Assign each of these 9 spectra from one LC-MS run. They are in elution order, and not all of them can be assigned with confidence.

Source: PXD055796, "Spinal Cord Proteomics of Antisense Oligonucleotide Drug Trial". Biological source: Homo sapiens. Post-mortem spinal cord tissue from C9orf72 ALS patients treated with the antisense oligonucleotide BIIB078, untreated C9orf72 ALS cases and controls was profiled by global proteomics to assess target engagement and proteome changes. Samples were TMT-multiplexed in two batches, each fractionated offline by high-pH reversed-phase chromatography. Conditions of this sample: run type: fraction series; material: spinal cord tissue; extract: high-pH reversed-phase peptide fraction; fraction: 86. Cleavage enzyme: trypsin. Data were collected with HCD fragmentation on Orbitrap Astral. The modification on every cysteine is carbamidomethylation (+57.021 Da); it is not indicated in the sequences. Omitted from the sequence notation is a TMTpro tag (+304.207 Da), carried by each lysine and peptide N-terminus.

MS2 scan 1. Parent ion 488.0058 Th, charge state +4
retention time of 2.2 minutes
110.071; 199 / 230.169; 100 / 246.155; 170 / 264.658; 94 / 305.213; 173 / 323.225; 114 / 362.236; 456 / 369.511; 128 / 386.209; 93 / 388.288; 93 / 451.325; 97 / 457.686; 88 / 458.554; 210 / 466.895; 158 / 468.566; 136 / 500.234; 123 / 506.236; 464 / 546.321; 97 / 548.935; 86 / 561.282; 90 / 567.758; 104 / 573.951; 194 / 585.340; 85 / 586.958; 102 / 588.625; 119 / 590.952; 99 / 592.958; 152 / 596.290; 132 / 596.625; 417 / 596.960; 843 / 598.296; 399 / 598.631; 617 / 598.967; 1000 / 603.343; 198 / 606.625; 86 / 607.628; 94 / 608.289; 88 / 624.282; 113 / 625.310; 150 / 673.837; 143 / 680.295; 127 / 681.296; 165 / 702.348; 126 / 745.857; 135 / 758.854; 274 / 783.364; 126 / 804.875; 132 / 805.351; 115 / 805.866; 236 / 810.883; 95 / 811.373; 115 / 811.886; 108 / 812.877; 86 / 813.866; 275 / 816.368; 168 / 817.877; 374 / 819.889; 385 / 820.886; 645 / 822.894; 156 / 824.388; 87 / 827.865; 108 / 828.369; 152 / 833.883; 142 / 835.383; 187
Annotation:
| m/z | ion |
|---|---|
| 451.325 | y(1) +K |
| 362.236 | b(1) +G |
| 110.071 | H immonium |
| 305.213 | whole tag |
Sequences that fit:
#1 GDFFYHSENPK (confidence 60%)
#2 anything else (confidence 40%)
Observed mass: 1947.994 Da

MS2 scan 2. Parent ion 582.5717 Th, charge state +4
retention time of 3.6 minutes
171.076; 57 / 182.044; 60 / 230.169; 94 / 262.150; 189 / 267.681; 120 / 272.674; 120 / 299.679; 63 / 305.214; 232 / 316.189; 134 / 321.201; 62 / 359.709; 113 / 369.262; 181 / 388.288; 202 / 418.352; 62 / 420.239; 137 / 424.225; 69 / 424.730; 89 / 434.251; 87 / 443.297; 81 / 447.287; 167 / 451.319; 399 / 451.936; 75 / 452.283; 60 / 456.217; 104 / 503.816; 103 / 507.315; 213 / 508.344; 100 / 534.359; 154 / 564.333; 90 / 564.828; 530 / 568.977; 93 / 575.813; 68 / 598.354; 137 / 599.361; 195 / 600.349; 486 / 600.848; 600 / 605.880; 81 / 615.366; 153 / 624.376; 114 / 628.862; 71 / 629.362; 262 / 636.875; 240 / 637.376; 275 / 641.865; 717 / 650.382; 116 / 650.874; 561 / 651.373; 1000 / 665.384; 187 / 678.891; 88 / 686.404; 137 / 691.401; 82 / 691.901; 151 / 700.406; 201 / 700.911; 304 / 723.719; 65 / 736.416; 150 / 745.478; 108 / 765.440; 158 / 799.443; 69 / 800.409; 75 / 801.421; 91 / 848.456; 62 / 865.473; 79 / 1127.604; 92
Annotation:
| m/z | ion |
|---|---|
| 451.319 | y(1) +K |
| 598.354 | y(2) +M[+15.9949] |
| 299.679 | y(2) 2+ |
| 800.409 | y(4) +SD |
| 369.262 | b(1) 2+ +K |
| 507.315 | b(3) 2+ +FE |
| 564.828 | b(4) 2+ +D |
| 600.349 | b(5) 2+ +A |
| 650.874 | b(6) 2+ +T |
| 700.406 | b(7) 2+ +V |
| 865.473 | b(10) 2+ +QSD |
| 534.359 | y(2)-CH4SO |
| 267.681 | y(2)-CH4SO 2+ |
| 736.416 | y(4)-CH4SO |
| 641.865 | b(6)-H2O 2+ |
| 691.401 | b(7)-H2O 2+ |
| 691.901 | b(7)-NH3 2+ |
| 799.443 | b(9)-NH3 2+ |
| 305.214 | whole tag |
| 600.848 | b(5) 2+ 13C |
| 700.911 | b(7) 2+ 13C |
Sequences that fit:
#1 KFEDATVQSDM[+15.9949]K (confidence 99%)
Mass error: -3.6 ppm | Protein match: Heat shock-related 70 kDa protein 2 (HSPA2, P54652) | Location: 78-89 | Observed mass: 2326.258 Da

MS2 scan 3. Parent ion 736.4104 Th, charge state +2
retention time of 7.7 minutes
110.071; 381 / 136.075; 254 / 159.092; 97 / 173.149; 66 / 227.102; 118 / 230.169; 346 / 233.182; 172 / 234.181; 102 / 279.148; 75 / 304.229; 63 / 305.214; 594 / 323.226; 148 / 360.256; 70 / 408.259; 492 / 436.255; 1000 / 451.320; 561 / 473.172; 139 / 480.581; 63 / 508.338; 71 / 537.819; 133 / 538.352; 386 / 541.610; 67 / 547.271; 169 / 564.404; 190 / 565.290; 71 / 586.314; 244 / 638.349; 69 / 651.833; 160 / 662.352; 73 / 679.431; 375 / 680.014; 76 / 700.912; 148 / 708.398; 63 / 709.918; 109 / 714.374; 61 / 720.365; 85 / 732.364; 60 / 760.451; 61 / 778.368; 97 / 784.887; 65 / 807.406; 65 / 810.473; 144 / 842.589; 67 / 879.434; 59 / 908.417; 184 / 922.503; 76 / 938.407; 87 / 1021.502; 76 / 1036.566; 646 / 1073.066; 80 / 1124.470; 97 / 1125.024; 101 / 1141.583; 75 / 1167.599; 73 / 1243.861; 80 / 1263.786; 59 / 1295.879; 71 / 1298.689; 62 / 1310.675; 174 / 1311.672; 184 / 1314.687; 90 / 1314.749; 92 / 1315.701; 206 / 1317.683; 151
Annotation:
| m/z | ion |
|---|---|
| 451.320 | y(1) +K |
| 564.404 | y(2) +L |
| 679.431 | y(3) +D |
| 810.473 | y(4) +M |
| 1036.566 | y(6) +PE |
| 436.255 | b(1) +M |
| 662.352 | b(3) +PE |
| 908.417 | b(5) +MD |
| 1021.502 | b(6) +L |
| 408.259 | a(1) |
| 473.172 | PEMD internal |
| 305.214 | whole tag |
Sequences that fit:
#1 MPEMDLK (confidence 95%)
Mass error: -0.6 ppm | Protein match: Protein AHNAK2 (AHNAK2, Q8IVF2) | Location: 2576-2582 | Observed mass: 1470.806 Da

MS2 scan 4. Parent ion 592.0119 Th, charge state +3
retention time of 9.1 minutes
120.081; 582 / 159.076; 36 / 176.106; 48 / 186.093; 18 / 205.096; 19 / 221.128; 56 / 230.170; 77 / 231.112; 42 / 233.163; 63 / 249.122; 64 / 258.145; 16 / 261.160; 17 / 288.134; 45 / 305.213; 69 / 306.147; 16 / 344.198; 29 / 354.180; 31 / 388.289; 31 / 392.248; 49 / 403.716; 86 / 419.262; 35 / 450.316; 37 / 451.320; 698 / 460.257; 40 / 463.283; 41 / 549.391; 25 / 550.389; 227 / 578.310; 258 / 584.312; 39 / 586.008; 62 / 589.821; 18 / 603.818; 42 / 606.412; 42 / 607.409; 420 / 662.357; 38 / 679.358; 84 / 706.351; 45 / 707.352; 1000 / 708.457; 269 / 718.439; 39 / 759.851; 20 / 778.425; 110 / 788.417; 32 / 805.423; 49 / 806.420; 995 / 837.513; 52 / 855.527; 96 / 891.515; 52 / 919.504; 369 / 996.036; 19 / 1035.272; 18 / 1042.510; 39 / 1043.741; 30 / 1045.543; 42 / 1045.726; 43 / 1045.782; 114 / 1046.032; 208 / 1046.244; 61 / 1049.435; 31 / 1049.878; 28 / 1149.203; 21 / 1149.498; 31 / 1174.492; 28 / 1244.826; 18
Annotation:
| m/z | ion |
|---|---|
| 451.320 | y(1) +K |
| 550.389 | y(2) +V |
| 607.409 | y(3) +G |
| 708.457 | y(4) +T |
| 855.527 | y(5) +F |
| 392.248 | b(1) +S |
| 463.283 | b(2) +A |
| 578.310 | b(3) +D |
| 707.352 | b(4) +E |
| 806.420 | b(5) +V |
| 919.504 | b(6) +L |
| 837.513 | y(5)-H2O |
| 419.262 | y(5)-H2O 2+ |
| 788.417 | b(5)-H2O |
| 679.358 | a(4) |
| 778.425 | a(5) |
| 891.515 | a(6) |
| 586.008 | precursor-H2O 3+ |
| 159.076 | TG internal |
| 221.128 | FT-CO internal |
| 231.112 | FT-H2O internal |
| 233.163 | LF-CO internal |
| 249.122 | FT internal |
| 258.145 | TGV internal |
| 261.160 | LF internal |
| 288.134 | FTG-H2O internal |
| 306.147 | FTG internal |
| 120.081 | F immonium |
| 305.213 | whole tag |
Sequences that fit:
#1 SADEVLFTGVK (confidence 99%)
Mass error: -1.7 ppm | Protein match: Sorting nexin-5 (SNX5, Q9Y5X3) | Location: 193-203 | Observed mass: 1773.014 Da

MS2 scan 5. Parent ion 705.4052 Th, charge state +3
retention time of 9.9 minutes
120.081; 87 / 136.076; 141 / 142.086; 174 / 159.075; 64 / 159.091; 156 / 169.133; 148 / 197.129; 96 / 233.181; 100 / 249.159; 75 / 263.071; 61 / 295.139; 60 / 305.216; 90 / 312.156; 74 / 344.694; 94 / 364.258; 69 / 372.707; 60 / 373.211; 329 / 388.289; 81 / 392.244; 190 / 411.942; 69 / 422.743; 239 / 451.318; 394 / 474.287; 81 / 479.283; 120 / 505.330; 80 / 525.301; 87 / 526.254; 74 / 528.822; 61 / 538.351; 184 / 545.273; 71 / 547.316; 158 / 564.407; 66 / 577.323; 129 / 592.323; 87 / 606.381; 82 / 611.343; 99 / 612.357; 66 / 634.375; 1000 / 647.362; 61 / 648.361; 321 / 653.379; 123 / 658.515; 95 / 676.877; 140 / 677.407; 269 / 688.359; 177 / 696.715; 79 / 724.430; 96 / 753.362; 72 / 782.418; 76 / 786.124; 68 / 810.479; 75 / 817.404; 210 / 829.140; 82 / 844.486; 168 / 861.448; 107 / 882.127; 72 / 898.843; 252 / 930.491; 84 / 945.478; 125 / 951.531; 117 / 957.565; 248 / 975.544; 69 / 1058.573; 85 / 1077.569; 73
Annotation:
| m/z | ion |
|---|---|
| 451.318 | y(1) +K |
| 538.351 | y(2) +S |
| 653.379 | y(3) +D |
| 782.418 | y(4) +E |
| 945.478 | y(5) +Y |
| 1058.573 | y(6) +I |
| 392.244 | b(1) +S |
| 577.323 | b(3) +GQ |
| 648.361 | b(4) +A |
| 844.486 | b(6) +PV |
| 957.565 | b(7) +L |
| 676.877 | y(9)-NH3 2+ |
| 136.076 | Y immonium |
Sequences that fit:
#1 SGQAPVLVIYEDSK (confidence 99%)
Mass error: +1.0 ppm | Protein match: Immunoglobulin lambda variable 3-10 (IGLV3-10, A0A075B6K4) | Location: 58-71 | Observed mass: 2113.194 Da

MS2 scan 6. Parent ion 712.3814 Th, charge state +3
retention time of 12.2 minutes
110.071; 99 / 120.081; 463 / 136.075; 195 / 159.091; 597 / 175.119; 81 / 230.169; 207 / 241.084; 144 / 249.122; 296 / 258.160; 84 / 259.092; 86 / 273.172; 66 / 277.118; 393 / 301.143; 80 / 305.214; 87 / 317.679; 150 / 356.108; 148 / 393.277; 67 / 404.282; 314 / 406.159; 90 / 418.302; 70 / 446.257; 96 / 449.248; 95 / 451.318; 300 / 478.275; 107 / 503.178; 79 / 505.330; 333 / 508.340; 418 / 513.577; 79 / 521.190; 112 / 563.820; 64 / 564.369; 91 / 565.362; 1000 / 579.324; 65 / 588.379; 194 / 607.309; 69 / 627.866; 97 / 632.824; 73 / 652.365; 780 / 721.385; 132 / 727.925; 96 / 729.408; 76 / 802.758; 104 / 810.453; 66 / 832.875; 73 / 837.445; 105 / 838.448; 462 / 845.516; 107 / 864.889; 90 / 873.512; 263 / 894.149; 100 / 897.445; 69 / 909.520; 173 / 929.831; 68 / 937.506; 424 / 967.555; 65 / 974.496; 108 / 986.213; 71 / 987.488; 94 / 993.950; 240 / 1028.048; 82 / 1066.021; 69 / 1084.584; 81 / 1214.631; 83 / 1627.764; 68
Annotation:
| m/z | ion |
|---|---|
| 451.318 | y(1) +K |
| 508.340 | y(2) +G |
| 565.362 | y(3) +G |
| 404.282 | b(1) +V |
| 505.330 | b(2) +T |
| 652.365 | b(3) +M[+15.9949] |
| 838.448 | b(4) +W |
| 937.506 | b(5) +V |
| 1084.584 | b(6) +F |
| 873.512 | b(5)-CH4SO |
| 810.453 | a(4) |
| 909.520 | a(5) |
| 241.084 | EE-H2O internal |
| 249.122 | FE-CO internal |
| 259.092 | EE internal |
| 277.118 | FE internal |
| 406.159 | FEE internal |
| 521.190 | FEED internal |
| 120.081 | F immonium |
| 159.091 | W immonium |
| 305.214 | whole tag |
Sequences that fit:
#1 VTM[+15.9949]WVFEEDIGGK (confidence 99%)
Mass error: -2.0 ppm | Protein match: Glycerol-3-phosphate dehydrogenase [NAD(+)], cytoplasmic (GPD1, P21695) | Location: 36-48 | Observed mass: 2134.122 Da

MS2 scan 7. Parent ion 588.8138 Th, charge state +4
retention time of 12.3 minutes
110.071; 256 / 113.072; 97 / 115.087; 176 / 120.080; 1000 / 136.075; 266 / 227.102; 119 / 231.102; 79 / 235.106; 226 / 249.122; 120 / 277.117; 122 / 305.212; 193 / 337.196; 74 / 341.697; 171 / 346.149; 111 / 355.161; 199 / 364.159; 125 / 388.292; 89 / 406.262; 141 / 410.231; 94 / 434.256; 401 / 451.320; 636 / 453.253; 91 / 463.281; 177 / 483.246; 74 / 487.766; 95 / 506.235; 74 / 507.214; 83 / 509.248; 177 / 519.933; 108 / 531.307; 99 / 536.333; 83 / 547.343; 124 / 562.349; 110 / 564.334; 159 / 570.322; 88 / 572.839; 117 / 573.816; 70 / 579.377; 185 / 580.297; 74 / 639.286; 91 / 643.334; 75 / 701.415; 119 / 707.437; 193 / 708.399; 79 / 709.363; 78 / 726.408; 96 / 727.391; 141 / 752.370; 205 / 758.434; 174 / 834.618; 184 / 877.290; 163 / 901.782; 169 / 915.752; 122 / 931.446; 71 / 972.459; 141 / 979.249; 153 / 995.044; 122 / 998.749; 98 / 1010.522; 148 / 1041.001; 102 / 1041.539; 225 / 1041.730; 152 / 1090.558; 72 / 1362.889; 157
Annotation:
| m/z | ion |
|---|---|
| 451.320 | y(1) +K |
| 579.377 | y(2) +Q |
| 707.437 | y(3) +Q |
| 434.256 | b(1) +E |
| 531.307 | b(2) +P |
| 701.415 | b(4) +GL |
| 758.434 | b(5) +G |
| 562.349 | y(2)-NH3 |
| 410.231 | y(4)-NH3 2+ |
| 570.322 | b(3)-H2O |
| 406.262 | a(1) |
| 120.080 | F immonium |
| 305.212 | whole tag |
Sequences that fit:
#1 EPGLGFSFEFTEQQK (confidence 99%)
Mass error: -1.4 ppm | Protein match: Medium-chain specific acyl-CoA dehydrogenase, mitochondrial (ACADM, P11310) | Location: 32-46 | Observed mass: 2351.226 Da

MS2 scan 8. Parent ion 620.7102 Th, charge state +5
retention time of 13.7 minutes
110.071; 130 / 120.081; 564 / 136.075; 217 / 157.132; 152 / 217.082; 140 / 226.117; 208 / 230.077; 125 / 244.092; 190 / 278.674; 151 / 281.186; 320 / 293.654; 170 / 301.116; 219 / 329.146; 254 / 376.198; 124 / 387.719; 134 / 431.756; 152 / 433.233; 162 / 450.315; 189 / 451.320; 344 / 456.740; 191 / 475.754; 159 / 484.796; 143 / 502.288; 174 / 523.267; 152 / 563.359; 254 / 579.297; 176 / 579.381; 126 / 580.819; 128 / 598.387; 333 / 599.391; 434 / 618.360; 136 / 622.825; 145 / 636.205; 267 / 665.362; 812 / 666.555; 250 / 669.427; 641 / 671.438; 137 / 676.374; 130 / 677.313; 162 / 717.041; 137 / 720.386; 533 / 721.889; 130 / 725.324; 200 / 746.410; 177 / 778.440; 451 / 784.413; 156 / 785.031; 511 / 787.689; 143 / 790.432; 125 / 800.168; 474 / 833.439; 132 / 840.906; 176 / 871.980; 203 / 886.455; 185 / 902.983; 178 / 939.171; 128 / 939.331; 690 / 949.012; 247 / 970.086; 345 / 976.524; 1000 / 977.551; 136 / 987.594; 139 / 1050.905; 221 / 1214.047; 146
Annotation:
| m/z | ion |
|---|---|
| 451.320 | y(1) +K |
| 579.381 | y(2) +Q |
| 665.362 | b(3) +LCS |
| 778.440 | b(4) +L |
| 120.081 | F immonium |
| 136.075 | Y immonium |
Sequences that fit:
#1 LCSLLDSEDYNTCEGAFGALQK (confidence 60%)
#2 anything else (confidence 40%)
Observed mass: 3098.515 Da

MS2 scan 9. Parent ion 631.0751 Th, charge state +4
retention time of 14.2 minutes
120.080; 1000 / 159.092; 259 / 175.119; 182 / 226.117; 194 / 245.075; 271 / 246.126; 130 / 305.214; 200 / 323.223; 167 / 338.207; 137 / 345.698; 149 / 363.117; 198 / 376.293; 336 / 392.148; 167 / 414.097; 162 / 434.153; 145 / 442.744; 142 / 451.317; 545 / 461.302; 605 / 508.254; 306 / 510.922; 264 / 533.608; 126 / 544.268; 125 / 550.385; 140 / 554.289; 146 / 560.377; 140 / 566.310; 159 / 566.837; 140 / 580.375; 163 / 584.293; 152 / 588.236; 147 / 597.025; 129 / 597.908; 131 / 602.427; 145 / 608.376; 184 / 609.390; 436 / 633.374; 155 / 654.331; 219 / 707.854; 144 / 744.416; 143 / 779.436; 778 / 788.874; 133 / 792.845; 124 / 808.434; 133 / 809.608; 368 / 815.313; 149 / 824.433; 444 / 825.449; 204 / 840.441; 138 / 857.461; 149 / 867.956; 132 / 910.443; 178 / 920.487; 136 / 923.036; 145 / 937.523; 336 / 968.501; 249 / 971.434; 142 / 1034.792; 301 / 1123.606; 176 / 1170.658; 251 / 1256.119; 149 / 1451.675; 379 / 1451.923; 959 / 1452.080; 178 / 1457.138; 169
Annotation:
| m/z | ion |
|---|---|
| 175.119 | y(1) +R |
| 654.331 | y(5) |
| 824.433 | y(7) +GL |
| 937.523 | y(8) +L |
| 1123.606 | y(9) +W |
| 461.302 | b(2) +VG |
| 608.376 | b(3) +F |
| 779.436 | b(5) +GN |
| 920.487 | y(8)-NH3 |
| 376.293 | a(1) |
| 580.375 | a(3) |
| 392.148 | DEF internal |
| 120.080 | F immonium |
| 159.092 | W immonium |
| 305.214 | whole tag |
Sequences that fit:
#1 VGFGNVEDEFWLGLDNIHR (confidence 90%)
Mass error: -0.4 ppm | Protein match: Tenascin-R (TNR, Q92752) | Location: 1199-1217 | Observed mass: 2520.271 Da